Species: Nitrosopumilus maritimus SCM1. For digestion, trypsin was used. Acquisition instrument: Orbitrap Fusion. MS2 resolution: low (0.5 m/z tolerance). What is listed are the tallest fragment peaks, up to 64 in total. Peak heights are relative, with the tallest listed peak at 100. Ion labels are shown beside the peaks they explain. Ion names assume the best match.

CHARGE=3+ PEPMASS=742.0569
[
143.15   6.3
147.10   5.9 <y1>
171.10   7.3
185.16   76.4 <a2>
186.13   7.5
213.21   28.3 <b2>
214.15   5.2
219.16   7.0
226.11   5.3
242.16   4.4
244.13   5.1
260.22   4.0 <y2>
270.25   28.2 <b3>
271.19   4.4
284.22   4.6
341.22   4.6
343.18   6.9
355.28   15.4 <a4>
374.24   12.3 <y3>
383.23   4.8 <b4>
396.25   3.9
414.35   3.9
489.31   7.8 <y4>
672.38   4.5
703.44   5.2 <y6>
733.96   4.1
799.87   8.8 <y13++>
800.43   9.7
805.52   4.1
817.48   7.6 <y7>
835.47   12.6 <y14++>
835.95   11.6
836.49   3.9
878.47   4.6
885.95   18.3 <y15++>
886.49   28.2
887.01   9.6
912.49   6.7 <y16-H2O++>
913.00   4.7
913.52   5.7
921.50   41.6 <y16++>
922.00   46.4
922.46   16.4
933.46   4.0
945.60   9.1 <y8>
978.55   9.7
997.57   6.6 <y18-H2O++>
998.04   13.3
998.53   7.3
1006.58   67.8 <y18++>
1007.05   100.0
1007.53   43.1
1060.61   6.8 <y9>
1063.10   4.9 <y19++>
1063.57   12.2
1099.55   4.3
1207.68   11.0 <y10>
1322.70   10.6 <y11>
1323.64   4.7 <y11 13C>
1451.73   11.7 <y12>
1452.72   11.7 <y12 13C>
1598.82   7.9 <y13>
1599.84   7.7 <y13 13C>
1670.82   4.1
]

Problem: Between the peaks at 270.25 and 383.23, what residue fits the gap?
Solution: For a gap of 112.98, the match is leucine or isoleucine (L/I), with residue mass 113.08.

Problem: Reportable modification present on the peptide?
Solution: Modifications to report: none.

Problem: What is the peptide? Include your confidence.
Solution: {"VIGIATAFEDFDKNTLDNLK": "99%"}

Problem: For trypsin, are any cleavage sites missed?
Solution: The chain stayed uncut after K13, which makes 1.

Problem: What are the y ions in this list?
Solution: y1, y2, y3, y4, y6, y7, y8, y9, y10, y11, y12, y13, y14, y15, y16, y18 and y19.

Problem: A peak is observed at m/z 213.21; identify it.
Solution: The peak at m/z 213.21 is b2: the first 2 residues (VI), charge 1+.